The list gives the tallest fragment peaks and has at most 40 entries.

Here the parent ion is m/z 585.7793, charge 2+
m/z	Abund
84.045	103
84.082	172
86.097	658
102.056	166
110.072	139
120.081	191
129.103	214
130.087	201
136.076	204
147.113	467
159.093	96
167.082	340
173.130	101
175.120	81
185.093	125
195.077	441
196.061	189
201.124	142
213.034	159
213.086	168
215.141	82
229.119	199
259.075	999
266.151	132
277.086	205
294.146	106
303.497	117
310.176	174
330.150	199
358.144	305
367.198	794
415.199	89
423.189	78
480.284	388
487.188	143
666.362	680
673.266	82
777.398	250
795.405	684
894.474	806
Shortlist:
  EM[Oxidation]VEWLGYK | 99%
Chemical formula: C54H79N11O16S
Theoretical neutral mass: 1169.5427 Da
Error: +1.2 ppm
Share of listed intensity explained: 77%
Backbone bonds with an ion: 7 of 8
From protein: Probable glutamine--tRNA ligase (GlnRS, Q9Y105)
Order not shown by the fragments: E1-M2
What each peak is:
immonium E-H2O 84.045
immonium K-NH3 84.082
immonium L/I 86.097
a1 102.056
y1-H2O 129.103
y1-NH3 130.087
immonium Y 136.076
y1 147.113
immonium W 159.093
int VE-CO 201.124
b2-CH4SO 213.086
int VE 229.119
b2-H2O 259.075
b2 277.086
y2 310.176
b3-H2O 358.144
y3 367.198
int VEW 415.199
y4 480.284
b4-H2O 487.188
y5 666.362
b5-H2O 673.266
y6-H2O 777.398
y6 795.405
y7 894.474

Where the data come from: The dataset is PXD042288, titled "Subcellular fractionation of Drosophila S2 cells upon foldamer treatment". Species: Drosophila melanogaster. Experimental condition: material: cultured cells; medium: Schneider's Drosophila medium; time: 48 h. The sample was digested using trypsin. Note that the data were acquired on Q Exactive HF with HCD fragmentation.